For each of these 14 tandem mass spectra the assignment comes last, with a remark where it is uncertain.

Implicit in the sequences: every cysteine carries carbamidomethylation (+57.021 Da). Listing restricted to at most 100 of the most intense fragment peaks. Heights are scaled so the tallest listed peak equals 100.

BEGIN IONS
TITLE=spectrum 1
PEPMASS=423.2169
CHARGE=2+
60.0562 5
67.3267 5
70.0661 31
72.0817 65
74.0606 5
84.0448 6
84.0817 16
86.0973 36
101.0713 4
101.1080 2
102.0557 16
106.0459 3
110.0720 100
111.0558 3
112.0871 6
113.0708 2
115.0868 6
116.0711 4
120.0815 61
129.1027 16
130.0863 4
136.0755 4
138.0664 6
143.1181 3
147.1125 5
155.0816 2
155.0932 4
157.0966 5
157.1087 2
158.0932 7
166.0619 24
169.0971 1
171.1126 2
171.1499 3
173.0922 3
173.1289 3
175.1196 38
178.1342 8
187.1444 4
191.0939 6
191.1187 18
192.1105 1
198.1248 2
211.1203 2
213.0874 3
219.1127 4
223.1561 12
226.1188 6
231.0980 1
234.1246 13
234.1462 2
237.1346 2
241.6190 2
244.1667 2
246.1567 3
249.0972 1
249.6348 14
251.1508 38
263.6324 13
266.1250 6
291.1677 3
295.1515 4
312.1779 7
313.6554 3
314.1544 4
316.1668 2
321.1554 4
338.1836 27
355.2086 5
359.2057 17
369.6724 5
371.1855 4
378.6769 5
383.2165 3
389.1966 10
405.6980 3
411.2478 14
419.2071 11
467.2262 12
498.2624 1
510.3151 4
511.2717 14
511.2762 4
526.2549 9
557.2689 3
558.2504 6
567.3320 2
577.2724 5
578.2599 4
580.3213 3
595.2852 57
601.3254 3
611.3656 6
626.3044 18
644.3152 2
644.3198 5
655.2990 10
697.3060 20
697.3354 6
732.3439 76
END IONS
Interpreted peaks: none
Best match: none found

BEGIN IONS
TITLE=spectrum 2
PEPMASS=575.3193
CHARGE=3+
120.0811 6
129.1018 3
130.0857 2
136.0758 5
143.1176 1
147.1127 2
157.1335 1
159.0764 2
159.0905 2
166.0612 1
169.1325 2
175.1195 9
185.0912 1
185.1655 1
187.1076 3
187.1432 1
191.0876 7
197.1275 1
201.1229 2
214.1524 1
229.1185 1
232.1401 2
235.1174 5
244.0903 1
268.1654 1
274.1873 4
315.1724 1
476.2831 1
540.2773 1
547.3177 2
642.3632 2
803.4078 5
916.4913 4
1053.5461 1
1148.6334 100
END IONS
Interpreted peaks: none
Best match: no reliable match

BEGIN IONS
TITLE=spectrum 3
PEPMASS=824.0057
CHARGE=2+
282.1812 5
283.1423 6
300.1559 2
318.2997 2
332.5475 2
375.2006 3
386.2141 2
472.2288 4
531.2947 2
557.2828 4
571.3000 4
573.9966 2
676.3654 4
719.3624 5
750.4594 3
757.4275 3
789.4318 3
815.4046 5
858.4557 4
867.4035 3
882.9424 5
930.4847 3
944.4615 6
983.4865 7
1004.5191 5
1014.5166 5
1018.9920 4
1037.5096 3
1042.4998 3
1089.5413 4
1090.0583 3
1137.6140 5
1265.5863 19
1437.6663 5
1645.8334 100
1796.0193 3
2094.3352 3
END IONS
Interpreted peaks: none
Best match: unknown

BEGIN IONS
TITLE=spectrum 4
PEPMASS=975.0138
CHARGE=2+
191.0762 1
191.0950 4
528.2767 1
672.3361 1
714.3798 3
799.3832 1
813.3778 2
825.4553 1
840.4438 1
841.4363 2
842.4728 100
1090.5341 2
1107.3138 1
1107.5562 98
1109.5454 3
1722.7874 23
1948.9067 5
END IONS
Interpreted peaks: none
Best match: no confident match

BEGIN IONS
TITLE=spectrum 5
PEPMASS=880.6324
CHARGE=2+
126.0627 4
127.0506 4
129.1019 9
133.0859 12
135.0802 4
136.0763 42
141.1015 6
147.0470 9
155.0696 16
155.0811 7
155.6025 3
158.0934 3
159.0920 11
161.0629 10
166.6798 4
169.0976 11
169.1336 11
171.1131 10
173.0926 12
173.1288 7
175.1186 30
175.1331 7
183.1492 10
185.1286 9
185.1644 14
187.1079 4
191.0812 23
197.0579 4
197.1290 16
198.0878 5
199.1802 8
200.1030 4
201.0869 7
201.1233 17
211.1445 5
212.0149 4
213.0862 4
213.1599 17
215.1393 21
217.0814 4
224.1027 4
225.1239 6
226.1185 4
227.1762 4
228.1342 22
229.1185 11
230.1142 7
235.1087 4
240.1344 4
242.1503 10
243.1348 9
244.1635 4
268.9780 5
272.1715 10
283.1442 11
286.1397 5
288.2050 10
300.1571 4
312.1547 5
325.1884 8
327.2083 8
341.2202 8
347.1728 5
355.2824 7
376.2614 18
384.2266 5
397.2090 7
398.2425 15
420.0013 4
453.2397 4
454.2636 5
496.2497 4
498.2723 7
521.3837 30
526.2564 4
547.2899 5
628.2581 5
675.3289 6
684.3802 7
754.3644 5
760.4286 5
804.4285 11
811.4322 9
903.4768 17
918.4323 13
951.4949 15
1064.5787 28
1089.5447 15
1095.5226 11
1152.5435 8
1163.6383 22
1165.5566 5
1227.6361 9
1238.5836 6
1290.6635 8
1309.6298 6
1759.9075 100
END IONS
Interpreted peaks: none
Best match: unassigned

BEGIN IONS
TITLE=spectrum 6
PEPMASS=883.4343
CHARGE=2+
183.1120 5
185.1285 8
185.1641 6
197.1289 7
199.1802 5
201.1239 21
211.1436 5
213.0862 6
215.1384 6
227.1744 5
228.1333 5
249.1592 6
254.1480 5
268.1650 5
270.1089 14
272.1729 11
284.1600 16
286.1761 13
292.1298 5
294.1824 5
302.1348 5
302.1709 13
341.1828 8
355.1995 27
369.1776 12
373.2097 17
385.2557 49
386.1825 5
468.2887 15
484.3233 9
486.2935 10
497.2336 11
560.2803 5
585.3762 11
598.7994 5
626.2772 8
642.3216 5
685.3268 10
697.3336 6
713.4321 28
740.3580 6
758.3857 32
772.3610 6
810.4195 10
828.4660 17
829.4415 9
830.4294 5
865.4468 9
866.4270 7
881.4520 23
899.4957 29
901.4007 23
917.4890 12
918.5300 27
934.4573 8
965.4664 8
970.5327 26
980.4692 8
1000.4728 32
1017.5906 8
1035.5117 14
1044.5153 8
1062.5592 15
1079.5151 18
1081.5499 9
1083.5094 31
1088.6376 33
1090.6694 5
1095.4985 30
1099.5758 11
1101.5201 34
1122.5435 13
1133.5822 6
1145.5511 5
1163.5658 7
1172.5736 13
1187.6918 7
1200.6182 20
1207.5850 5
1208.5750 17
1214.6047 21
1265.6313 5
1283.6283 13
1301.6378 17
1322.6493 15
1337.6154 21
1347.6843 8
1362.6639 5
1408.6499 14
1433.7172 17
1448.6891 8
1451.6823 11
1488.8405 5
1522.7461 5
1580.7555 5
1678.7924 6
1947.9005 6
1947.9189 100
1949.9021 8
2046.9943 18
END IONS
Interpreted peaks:
- 758.3857: y(7)
- 1079.5151: b(9)
- 1207.5850: b(10) +Q
- 213.0862: b(2)-17
Best match: QTFWGTMRAQAQQGR
Estimated confidence: 0.30

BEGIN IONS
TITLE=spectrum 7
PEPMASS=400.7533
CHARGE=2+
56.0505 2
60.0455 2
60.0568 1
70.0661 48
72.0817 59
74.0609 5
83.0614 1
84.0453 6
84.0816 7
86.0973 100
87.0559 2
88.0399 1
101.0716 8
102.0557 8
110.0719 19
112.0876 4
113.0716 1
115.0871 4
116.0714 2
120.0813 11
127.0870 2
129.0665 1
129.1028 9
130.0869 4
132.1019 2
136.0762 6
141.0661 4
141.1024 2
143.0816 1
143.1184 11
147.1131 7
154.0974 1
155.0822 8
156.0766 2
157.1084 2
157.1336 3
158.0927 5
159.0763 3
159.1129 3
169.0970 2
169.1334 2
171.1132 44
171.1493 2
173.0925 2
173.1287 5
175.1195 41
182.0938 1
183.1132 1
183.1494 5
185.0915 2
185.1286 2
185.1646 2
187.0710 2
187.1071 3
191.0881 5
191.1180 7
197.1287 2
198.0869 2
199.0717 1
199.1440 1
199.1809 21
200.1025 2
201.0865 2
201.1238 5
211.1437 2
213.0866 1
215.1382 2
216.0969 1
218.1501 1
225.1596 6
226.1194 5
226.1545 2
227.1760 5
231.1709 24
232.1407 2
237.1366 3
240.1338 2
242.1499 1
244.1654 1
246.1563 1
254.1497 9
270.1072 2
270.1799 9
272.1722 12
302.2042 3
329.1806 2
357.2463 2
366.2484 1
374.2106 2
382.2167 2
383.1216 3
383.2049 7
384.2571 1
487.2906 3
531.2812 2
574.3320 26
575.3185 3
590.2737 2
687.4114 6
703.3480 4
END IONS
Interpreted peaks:
- 175.1195: y(1) +R
- 246.1563: y(2) +A
- 374.2106: y(3) +Q
- 574.3320: y(5) +SL
- 687.4114: y(6) +L
- 227.1760: b(2) +LL
- 157.1084: y(1)-18
- 158.0927: y(1)-17
- 199.1809: a(2)
- 329.1806: internal-SLQ
- 60.0455: imm. S
- 84.0453: imm. Q-17
- 86.0973: imm. L/I
- 101.0716: imm. Q
- 112.0876: imm. R-17
Best match: LLSLQAR
Estimated confidence: 0.75

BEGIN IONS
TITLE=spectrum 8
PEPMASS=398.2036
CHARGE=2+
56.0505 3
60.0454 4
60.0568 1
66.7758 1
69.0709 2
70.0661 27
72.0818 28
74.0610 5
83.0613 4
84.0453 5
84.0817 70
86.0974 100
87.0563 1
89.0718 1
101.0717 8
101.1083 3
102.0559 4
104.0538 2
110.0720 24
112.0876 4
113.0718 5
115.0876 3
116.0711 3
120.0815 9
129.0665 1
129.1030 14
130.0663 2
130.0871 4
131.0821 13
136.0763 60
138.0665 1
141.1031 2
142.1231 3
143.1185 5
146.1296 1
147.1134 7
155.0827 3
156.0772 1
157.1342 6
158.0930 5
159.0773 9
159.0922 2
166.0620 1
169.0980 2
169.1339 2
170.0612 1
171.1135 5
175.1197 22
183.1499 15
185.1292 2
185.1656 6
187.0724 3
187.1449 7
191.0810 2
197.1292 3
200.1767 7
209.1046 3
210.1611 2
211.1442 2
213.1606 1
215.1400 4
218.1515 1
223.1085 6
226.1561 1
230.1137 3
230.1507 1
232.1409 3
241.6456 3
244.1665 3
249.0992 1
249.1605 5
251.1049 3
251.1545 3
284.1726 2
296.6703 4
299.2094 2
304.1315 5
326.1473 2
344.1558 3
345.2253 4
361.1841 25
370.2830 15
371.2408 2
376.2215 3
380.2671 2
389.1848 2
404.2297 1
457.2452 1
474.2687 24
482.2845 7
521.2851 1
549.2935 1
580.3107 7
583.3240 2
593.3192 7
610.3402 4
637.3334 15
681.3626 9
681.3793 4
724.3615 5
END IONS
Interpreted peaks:
- 175.1197: y(1) +R
- 361.1841: y(3) +GE
- 474.2687: y(4) +L
- 637.3334: y(5) +Y
- 724.3615: y(6) +S
- 159.0773: b(2) +AS
- 158.0930: y(1)-17
- 344.1558: y(3)-17
- 457.2452: y(4)-17
- 304.1315: b(3)-18
- 131.0821: a(2)
- 60.0454: imm. S
- 84.0453: imm. E-18
- 86.0974: imm. L/I
- 102.0559: imm. E
- 112.0876: imm. R-17
- 136.0763: imm. Y
Best match: ASYLGER
Estimated confidence: 0.80

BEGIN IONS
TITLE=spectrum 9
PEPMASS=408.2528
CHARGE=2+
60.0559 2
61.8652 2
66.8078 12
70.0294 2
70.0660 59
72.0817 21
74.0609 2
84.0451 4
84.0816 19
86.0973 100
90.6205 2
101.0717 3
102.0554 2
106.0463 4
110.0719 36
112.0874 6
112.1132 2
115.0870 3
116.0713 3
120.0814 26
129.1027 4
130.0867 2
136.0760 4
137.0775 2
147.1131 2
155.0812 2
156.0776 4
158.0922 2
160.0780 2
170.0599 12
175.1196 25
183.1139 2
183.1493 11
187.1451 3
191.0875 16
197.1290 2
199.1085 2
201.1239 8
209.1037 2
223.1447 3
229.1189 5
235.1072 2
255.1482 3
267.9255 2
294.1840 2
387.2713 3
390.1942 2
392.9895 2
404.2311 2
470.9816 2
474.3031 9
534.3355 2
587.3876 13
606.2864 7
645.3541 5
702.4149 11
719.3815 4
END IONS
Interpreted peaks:
- 175.1196: y(1) +R
- 387.2713: y(3) +VL
- 474.3031: y(4) +S
- 587.3876: y(5) +L
- 702.4149: y(6) +D
- 229.1189: b(2) +LD
- 158.0922: y(1)-17
- 201.1239: a(2)
- 72.0817: imm. V
- 86.0973: imm. L/I
- 112.0874: imm. R-17
Best match: LDLSVLR
Estimated confidence: 0.80

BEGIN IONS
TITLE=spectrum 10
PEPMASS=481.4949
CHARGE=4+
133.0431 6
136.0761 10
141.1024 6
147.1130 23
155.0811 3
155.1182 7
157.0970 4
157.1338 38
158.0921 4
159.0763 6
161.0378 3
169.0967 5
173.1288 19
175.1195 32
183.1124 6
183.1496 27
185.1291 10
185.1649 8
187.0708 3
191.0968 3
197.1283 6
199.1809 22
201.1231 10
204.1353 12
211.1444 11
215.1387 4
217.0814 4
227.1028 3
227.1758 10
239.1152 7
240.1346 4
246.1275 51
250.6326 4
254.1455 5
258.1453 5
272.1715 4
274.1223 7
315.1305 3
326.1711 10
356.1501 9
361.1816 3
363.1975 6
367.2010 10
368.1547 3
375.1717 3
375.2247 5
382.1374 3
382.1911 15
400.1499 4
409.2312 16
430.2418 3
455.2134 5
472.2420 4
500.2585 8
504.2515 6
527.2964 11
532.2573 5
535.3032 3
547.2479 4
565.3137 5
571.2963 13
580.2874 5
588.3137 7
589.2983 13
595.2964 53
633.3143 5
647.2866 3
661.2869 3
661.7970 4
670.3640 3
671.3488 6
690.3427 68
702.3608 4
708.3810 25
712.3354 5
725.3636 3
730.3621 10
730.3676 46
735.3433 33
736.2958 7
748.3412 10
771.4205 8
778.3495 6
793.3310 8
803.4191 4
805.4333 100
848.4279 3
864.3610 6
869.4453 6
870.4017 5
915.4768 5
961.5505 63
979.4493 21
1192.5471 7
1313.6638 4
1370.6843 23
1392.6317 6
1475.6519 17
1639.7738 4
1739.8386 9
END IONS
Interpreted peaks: none
Best match: no peptide assigned

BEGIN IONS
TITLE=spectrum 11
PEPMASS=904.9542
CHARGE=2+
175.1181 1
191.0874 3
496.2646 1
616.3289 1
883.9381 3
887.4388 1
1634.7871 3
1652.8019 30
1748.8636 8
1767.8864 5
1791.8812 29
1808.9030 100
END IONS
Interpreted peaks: none
Best match: unknown

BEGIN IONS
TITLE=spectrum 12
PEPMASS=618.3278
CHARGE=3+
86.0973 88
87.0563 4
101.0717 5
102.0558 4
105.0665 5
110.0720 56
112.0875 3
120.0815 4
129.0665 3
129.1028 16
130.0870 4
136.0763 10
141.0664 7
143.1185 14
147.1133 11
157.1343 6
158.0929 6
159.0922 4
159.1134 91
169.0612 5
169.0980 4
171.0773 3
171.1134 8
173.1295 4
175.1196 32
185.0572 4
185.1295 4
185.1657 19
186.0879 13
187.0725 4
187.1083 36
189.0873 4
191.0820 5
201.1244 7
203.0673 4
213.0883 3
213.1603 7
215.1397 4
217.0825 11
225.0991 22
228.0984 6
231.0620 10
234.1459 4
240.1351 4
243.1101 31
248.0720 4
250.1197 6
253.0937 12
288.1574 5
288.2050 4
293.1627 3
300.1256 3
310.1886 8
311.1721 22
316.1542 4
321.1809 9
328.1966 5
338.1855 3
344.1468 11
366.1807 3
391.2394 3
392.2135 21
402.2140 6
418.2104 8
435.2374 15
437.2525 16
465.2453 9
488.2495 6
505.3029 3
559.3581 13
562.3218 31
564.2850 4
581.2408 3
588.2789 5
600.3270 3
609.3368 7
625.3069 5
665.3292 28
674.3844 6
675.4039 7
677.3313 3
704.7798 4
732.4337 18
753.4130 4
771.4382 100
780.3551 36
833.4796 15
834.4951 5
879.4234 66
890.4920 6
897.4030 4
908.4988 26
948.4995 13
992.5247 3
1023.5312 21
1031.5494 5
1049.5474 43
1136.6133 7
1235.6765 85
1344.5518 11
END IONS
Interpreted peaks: none
Best match: no confident match

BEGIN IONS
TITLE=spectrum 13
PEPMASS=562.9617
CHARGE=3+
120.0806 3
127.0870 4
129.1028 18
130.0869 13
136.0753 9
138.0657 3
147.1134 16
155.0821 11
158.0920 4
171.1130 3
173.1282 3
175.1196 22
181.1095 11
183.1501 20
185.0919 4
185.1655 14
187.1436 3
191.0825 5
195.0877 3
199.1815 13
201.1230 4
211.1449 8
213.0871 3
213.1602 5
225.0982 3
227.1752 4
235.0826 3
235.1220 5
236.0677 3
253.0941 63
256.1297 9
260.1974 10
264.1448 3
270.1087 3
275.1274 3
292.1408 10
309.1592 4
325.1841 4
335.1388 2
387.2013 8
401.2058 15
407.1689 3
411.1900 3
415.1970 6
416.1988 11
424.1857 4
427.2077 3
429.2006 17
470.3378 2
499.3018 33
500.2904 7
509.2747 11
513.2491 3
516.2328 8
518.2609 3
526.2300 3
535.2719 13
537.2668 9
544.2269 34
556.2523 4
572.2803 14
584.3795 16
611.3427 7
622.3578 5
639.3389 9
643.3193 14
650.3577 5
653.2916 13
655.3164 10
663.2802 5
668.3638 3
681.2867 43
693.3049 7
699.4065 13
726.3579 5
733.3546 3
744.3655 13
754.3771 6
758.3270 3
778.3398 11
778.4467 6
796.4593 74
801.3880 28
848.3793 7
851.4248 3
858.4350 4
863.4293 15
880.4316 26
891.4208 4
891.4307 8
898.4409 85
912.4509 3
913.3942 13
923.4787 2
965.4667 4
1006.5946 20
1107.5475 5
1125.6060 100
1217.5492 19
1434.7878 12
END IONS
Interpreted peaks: none
Best match: no reliable match

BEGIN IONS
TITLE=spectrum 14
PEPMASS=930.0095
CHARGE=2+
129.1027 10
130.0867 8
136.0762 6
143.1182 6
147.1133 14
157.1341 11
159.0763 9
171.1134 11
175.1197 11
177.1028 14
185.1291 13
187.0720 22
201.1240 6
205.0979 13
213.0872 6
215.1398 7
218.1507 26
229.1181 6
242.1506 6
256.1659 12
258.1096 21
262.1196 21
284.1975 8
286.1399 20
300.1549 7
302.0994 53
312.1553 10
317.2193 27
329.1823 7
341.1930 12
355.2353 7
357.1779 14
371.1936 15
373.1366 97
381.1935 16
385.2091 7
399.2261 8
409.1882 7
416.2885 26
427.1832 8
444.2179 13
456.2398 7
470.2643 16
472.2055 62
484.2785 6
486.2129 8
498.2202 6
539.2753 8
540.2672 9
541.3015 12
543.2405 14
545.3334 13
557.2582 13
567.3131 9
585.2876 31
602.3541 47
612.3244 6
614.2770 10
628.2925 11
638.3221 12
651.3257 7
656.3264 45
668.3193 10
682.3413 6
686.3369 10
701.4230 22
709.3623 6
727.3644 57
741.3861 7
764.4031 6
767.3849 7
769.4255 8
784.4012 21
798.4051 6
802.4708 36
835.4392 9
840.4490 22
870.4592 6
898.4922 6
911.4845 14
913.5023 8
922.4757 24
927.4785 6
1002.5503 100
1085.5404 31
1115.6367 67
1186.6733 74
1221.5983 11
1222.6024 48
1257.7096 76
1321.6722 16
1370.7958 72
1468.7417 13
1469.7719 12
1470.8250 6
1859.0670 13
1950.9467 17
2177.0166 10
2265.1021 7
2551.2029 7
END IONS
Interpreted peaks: none
Best match: not identified

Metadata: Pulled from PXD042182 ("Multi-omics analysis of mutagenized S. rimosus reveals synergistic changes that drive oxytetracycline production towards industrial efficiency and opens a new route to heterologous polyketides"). Sample species: Streptomyces rimosus subsp. rimosus. The protein sample was treated with trypsin for digestion. Instrument of acquisition: Q Exactive HF. Fragments with a clear isotope pattern were recalculated as singly charged ions.